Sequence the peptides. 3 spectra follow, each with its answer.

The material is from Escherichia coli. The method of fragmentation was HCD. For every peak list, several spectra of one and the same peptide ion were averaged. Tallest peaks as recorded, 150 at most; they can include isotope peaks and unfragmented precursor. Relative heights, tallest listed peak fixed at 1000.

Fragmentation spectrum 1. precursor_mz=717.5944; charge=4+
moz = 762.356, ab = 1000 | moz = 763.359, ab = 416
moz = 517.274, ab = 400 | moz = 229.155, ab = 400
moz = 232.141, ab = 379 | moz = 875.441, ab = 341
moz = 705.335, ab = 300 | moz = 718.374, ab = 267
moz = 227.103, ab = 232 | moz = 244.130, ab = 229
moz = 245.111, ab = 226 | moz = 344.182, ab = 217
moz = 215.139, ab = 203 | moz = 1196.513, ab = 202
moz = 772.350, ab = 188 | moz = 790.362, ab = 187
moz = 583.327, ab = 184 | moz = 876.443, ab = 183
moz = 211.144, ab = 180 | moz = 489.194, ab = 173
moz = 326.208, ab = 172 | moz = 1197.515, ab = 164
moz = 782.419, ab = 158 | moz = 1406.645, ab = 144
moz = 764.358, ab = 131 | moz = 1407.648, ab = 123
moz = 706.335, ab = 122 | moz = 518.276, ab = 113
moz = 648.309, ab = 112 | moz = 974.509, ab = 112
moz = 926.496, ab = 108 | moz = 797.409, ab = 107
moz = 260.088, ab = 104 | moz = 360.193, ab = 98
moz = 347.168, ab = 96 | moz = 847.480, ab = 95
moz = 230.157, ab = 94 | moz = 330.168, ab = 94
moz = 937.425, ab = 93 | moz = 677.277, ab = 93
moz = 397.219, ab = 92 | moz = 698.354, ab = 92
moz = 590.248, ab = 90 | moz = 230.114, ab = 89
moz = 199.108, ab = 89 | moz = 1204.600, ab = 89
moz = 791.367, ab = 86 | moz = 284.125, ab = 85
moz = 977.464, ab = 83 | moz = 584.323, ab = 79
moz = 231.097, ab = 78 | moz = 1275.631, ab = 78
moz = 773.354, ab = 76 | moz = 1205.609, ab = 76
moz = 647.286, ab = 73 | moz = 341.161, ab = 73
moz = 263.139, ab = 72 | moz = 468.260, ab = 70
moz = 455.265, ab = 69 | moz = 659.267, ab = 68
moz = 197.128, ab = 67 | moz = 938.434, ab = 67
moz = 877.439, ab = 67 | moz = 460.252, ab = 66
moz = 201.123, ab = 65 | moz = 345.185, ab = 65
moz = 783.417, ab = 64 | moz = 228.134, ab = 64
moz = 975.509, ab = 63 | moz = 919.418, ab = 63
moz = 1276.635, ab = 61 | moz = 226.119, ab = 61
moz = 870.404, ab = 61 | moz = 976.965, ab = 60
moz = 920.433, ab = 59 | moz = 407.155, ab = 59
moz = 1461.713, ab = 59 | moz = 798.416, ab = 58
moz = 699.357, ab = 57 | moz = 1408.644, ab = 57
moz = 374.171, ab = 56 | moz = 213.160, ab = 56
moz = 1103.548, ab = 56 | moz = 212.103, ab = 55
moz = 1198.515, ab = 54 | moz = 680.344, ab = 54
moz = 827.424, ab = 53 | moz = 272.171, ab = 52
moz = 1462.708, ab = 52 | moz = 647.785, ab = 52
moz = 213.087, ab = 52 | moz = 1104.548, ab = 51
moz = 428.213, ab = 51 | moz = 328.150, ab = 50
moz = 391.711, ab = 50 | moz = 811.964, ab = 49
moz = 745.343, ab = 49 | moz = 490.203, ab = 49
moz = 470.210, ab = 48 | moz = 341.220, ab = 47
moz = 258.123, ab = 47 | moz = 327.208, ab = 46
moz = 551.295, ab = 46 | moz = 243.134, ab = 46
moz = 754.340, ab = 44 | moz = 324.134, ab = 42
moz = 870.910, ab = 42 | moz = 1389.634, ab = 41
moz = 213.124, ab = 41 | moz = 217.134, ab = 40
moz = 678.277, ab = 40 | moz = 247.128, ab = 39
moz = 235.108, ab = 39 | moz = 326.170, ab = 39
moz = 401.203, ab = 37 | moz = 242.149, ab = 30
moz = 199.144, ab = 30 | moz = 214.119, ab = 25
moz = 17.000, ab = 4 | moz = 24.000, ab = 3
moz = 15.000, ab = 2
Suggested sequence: TPEFDSLFSGDPIWATEVIGGMGLDGR [0.99]
From protein: PFL-like enzyme TdcE (tdcE, P42632)
Ions assigned:
- 762.356: y8+
- 763.359: y8+ isotope
- 517.274: y5+
- 232.141: y2+
- 875.441: y9+
- 705.335: y7+
- 227.103: int PE
- 1196.513: b11+
- 772.350: b7-H2O+
- 790.362: b7+
- 876.443: y9+ isotope
- 211.144: int PI
- 489.194: int PEFD
- 1197.515: b11+ isotope
- 1406.645: b13+
- 764.358: y8+ 2nd isotope
- 1407.648: b13+ isotope
- 706.335: y7+ isotope
- 518.276: y5+ isotope
- 648.309: y6+
- 974.509: y10+
- 260.088: int SGD
- 347.168: y3+
- 330.168: int TEV
- 937.425: b8+
- 677.277: b6+
- 397.219: int PIW
- 698.354: int PIWATE
- 590.248: b5+
- 199.108: b2+
- 1204.600: y12+
- 791.367: b7+ isotope
- 231.097: int TE
- 1275.631: y13+
- 773.354: b7-H2O+ isotope
- 1205.609: y12+ isotope
- 468.260: int PIWA
- 659.267: b6-H2O+
- 938.434: b8+ isotope
- 877.439: y9+ 2nd isotope
- 460.252: y4+
- 201.123: int SL
- 228.134: int IGG
- 975.509: y10+ isotope
- 919.418: b8-H2O+
- 1276.635: y13+ isotope
- 920.433: b8-H2O+ isotope
- 407.155: int FSGD
- 1461.713: y14+
- 699.357: int PIWATE isotope
- 1408.644: b13+ 2nd isotope
- 374.171: int PEF
- 213.160: int VI
- 1103.548: y11+
- 1198.515: b11+ 2nd isotope
- 827.424: y16-H2O++
- 1462.708: y14+ isotope
- 213.087: int DP
- 1104.548: y11+ isotope
- 328.150: b3+
- 490.203: int PEFD isotope
- 258.123: int WA
- 327.208: int VIGG
- 678.277: b6+ isotope
- 235.108: int FS
- 326.170: int DPI
- 401.203: int ATEV

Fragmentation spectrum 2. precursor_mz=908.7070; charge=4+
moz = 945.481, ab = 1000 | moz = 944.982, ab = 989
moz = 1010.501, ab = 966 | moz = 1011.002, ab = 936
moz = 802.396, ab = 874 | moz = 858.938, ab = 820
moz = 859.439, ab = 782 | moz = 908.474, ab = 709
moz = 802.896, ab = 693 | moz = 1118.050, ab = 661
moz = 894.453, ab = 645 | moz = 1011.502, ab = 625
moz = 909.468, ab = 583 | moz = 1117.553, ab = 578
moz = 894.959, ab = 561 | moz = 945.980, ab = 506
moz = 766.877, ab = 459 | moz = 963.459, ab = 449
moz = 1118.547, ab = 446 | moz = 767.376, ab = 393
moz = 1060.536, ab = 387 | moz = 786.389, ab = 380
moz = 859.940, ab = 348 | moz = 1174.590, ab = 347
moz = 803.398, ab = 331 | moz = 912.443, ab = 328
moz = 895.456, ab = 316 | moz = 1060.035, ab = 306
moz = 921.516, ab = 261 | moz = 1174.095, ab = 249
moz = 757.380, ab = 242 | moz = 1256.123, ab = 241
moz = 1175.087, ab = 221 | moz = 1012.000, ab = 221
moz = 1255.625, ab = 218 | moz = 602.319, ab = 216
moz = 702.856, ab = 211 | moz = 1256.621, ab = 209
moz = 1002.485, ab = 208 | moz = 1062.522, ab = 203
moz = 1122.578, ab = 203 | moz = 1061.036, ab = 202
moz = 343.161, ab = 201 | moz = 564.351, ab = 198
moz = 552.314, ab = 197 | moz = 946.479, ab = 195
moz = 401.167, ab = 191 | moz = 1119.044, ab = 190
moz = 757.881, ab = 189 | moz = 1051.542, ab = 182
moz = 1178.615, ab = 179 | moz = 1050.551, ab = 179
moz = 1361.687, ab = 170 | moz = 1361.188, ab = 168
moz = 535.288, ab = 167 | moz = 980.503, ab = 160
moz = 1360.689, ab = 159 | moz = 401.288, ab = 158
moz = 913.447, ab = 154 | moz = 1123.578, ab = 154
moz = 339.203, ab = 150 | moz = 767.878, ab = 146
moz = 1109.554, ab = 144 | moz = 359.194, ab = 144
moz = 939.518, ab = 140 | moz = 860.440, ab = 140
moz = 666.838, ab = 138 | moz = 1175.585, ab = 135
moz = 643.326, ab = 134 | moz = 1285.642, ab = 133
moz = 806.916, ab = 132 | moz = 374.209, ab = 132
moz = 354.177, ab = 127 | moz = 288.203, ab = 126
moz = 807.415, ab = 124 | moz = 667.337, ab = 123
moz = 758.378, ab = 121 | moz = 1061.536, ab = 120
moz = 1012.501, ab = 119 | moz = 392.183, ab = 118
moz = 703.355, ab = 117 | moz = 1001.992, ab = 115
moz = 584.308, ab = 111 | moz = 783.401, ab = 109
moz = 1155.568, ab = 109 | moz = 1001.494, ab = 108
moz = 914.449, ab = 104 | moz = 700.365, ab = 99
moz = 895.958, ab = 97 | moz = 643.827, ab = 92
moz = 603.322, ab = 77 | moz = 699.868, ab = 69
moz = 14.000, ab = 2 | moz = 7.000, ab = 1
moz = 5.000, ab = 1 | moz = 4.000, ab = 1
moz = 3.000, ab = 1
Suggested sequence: TKEPGAQAEPLYLDVMTALAEAFNNGERETLPR [0.90]
From protein: Probable pyruvate-flavodoxin oxidoreductase (ydbK, P52647)
Ions assigned:
- 945.481: y17++ isotope
- 944.982: y17++
- 1010.501: y18++
- 1011.002: y18++ isotope
- 802.396: y14++
- 858.938: y15++
- 859.439: y15++ isotope
- 802.896: y14++ isotope
- 1118.050: y20++ isotope
- 894.453: y16++
- 1011.502: y18++ 2nd isotope
- 1117.553: y20++
- 894.959: y16++ isotope
- 945.980: y17++ 2nd isotope
- 766.877: y13++
- 1118.547: y20++ 2nd isotope
- 767.376: y13++ isotope
- 1060.536: y19++ isotope
- 859.940: y15++ 2nd isotope
- 1174.590: y21++ isotope
- 803.398: y14++ 2nd isotope
- 912.443: b9+
- 895.456: y16++ 2nd isotope
- 1060.035: y19++
- 1174.095: y21++
- 757.380: b14++
- 1256.123: y22++ isotope
- 1175.087: y21++ 2nd isotope
- 1012.000: y18++ 3rd isotope
- 1255.625: y22++
- 602.319: int PLYLD
- 1256.621: y22++ 2nd isotope
- 1002.485: y18-H2O++ 2nd isotope
- 1122.578: b11+
- 1061.036: y19++ 2nd isotope
- 946.479: y17++ 3rd isotope
- 1119.044: y20++ 3rd isotope
- 757.881: b14++ isotope
- 1361.687: y24++ 2nd isotope
- 1361.188: y24++ isotope
- 1360.689: y24++
- 913.447: b9+ isotope
- 1123.578: b11+ isotope
- 767.878: y13++ 2nd isotope
- 359.194: b3+
- 860.440: y15++ 3rd isotope
- 666.838: y11++
- 1175.585: y21++ 3rd isotope
- 643.326: b12++
- 1285.642: b12+
- 806.916: b15++
- 374.209: int PLY
- 354.177: int PGAQ
- 807.415: b15++ isotope
- 667.337: y11++ isotope
- 758.378: b14++ 2nd isotope
- 1061.536: y19++ 3rd isotope
- 392.183: int YLD
- 1001.992: y18-H2O++ isotope
- 584.308: b6+
- 783.401: b8+
- 1001.494: y18-H2O++
- 914.449: b9+ 2nd isotope
- 700.365: b13++ isotope
- 895.958: y16++ 3rd isotope
- 643.827: b12++ isotope
- 603.322: int PLYLD isotope
- 699.868: b13++

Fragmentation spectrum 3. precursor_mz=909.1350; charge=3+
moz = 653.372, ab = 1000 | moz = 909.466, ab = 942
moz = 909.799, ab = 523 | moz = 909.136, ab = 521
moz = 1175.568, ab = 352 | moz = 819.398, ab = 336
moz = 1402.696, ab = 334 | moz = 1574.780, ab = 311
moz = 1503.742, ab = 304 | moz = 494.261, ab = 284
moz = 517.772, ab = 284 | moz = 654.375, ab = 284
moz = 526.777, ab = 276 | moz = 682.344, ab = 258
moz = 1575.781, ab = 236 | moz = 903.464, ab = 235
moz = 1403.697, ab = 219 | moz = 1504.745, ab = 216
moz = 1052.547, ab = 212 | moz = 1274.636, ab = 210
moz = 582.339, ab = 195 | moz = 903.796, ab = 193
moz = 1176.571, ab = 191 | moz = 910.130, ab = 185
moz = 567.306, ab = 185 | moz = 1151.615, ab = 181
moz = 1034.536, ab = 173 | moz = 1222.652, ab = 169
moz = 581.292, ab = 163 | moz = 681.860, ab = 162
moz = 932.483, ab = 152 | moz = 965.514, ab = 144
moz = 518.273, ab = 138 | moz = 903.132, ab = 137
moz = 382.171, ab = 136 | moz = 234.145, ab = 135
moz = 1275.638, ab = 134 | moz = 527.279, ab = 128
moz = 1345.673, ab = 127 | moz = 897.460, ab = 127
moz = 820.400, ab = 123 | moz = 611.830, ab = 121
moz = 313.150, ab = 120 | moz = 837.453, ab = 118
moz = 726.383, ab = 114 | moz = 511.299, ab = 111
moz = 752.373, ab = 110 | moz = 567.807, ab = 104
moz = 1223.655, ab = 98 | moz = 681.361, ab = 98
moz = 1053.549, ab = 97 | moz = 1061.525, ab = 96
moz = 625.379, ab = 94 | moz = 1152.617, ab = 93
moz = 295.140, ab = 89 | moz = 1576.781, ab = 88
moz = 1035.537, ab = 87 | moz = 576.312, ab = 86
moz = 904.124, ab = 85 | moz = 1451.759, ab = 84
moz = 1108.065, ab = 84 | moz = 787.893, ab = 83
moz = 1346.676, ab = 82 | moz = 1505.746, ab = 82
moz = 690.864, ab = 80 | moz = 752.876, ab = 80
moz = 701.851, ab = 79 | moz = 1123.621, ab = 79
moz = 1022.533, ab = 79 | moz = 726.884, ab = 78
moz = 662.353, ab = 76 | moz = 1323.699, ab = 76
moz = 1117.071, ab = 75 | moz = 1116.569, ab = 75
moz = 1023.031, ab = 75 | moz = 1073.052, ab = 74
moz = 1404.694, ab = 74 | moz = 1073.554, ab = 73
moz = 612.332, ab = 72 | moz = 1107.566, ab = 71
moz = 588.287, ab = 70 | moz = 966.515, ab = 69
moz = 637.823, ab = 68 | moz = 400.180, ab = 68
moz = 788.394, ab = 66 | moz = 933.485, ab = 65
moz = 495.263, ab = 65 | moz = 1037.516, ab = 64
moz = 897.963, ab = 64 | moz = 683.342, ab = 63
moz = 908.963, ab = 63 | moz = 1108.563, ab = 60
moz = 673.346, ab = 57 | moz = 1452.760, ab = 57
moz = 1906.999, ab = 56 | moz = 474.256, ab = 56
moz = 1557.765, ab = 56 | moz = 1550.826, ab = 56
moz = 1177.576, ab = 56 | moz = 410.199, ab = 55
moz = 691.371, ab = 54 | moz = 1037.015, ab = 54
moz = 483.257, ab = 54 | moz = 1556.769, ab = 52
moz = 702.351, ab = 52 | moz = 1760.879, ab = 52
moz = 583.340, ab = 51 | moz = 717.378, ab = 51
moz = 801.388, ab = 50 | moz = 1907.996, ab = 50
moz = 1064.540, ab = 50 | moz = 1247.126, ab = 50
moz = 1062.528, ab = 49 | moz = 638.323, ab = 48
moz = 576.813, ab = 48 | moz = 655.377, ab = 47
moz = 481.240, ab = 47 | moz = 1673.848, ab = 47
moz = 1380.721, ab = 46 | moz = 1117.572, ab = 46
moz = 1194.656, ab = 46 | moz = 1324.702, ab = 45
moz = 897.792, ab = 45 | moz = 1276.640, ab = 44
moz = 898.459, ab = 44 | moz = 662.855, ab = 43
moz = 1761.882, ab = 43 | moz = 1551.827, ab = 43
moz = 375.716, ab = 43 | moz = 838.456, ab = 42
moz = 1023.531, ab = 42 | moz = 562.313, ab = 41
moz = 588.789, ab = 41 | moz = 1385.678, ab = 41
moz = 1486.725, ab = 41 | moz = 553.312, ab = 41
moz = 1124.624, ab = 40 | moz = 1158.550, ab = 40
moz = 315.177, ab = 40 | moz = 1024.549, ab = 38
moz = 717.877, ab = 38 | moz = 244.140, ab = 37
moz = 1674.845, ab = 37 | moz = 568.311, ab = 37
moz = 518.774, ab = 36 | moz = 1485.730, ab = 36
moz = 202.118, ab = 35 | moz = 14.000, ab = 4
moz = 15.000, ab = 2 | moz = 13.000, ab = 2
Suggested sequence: SRAPVAAPSQSVATGAVNEIHTSPYSK [0.99]
From protein: Sulfite reductase [NADPH] flavoprotein alpha-component (cysJ, P38038)
Ions assigned:
- 653.372: b7+
- 909.466: parent+++ isotope
- 909.799: parent+++ 2nd isotope
- 909.136: parent+++
- 1175.568: y10+
- 819.398: y7+
- 1402.696: y13+
- 1574.780: y15+
- 1503.742: y14+
- 494.261: y4+
- 517.772: b11-H2O++
- 654.375: b7+ isotope
- 526.777: b11++
- 682.344: y6+
- 1575.781: y15+ isotope
- 903.464: parent-H2O+++ isotope
- 1403.697: y13+ isotope
- 1504.745: y14+ isotope
- 1052.547: b11+
- 1274.636: y11+
- 582.339: b6+
- 903.796: parent-H2O+++ 2nd isotope
- 1176.571: y10+ isotope
- 910.130: parent+++ 3rd isotope
- 567.306: b12-H2O++
- 1151.615: b12+
- 1034.536: b11-H2O+
- 1222.652: b13+
- 581.292: y5+
- 681.860: b15-H2O++
- 932.483: y8+
- 965.514: b10+
- 518.273: b11-H2O++ isotope
- 903.132: parent-H2O+++
- 234.145: y2+
- 1275.638: y11+ isotope
- 527.279: b11++ isotope
- 1345.673: y12+
- 897.460: b19++
- 820.400: y7+ isotope
- 611.830: b13++
- 313.150: int PSQ
- 837.453: b9+
- 726.383: b16++
- 511.299: b5+
- 752.373: y14++
- 567.807: b12-H2O++ isotope
- 1223.655: b13+ isotope
- 1053.549: b11+ isotope
- 1061.525: y9+
- 625.379: a7+
- 1152.617: b12+ isotope
- 295.140: int PSQ-H2O
- 1576.781: y15+ 2nd isotope
- 1035.537: b11-H2O+ isotope
- 576.312: b12++
- 904.124: parent-H2O+++ 3rd isotope
- 1451.759: b16+
- 1108.065: b23-H2O++ isotope
- 787.893: y15++
- 1346.676: y12+ isotope
- 1505.746: y14+ 2nd isotope
- 690.864: b15++
- 752.876: y14++ isotope
- 701.851: y13++
- 1123.621: a12+
- 1022.533: b21++
- 726.884: b16++ isotope
- 662.353: b14++
- 1323.699: b14+
- 1117.071: b23++ isotope
- 1116.569: b23++
- 1023.031: b21++ isotope
- 1073.052: b22++
- 1404.694: y13+ 2nd isotope
- 1073.554: b22++ isotope
- 612.332: b13++ isotope
- 1107.566: b23-H2O++
- 588.287: y10++
- 966.515: b10+ isotope
- 637.823: y11++
- 400.180: int PSQS
- 788.394: y15++ isotope
- 933.485: y8+ isotope
- 495.263: y4+ isotope
- 1037.516: y20++ isotope
- 897.963: b19++ isotope
- 683.342: y6+ isotope
- 1108.563: b23-H2O++ 2nd isotope
- 673.346: y12++
- 1452.760: b16+ isotope
- 1906.999: b20+
- 474.256: b10-H2O++
- 1557.765: y15-NH3+
- 1550.826: b17+
- 1177.576: y10+ 2nd isotope
- 410.199: y7++
- 691.371: b15++ isotope
- 1037.015: y20++
- 483.257: b10++
- 1556.769: y15-H2O+
- 702.351: y13++ isotope
- 1760.879: y17+
- 583.340: b6+ isotope
- 717.378: b16-H2O++
- 801.388: y7-H2O+
- 1907.996: b20+ isotope
- 1064.540: b22-NH3++
- 1062.528: y9+ isotope
- 638.323: y11++ isotope
- 576.813: b12++ isotope
- 655.377: b7+ 2nd isotope
- 481.240: int EIHT
- 1673.848: y16+
- 1380.721: b15+
- 1117.572: b23++ 2nd isotope
- 1194.656: a13+
- 1324.702: b14+ isotope
- 1276.640: y11+ 2nd isotope
- 898.459: b19++ 2nd isotope
- 662.855: b14++ isotope
- 1761.882: y17+ isotope
- 1551.827: b17+ isotope
- 375.716: b8++
- 838.456: b9+ isotope
- 1023.531: b21++ 2nd isotope
- 588.789: y10++ isotope
- 1385.678: y13-NH3+
- 1486.725: y14-NH3+
- 1124.624: a12+ isotope
- 1158.550: y10-NH3+
- 315.177: b3+
- 1024.549: a11+
- 717.877: b16-H2O++ isotope
- 244.140: b2+
- 1674.845: y16+ isotope
- 568.311: b12-H2O++ 2nd isotope
- 518.774: b11-H2O++ 2nd isotope
- 1485.730: y14-H2O+